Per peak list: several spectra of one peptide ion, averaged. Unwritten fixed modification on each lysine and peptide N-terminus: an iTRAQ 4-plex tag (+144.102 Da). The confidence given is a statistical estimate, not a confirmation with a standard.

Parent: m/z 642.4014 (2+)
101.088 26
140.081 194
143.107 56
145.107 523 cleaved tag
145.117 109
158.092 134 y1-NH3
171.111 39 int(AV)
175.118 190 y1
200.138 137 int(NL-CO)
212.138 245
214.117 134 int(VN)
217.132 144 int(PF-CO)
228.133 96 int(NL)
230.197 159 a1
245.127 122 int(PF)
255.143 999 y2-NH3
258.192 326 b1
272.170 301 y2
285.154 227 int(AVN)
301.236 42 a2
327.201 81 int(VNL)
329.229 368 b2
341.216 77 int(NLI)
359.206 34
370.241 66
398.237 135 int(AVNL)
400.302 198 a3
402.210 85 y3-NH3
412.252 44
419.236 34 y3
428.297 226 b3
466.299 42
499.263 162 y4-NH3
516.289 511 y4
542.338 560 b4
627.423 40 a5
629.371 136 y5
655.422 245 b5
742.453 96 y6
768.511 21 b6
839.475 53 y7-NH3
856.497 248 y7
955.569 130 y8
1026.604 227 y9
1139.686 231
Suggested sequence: LAVNLIPFPR
P(correct): 0.99
Elemental formula: C59[13C]3H102N15[15N]O13
Monoisotopic mass: 1282.7883 Da
Matched intensity: 87%

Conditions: Organism of origin: Arabidopsis thaliana. MS/MS fragmentation: HCD.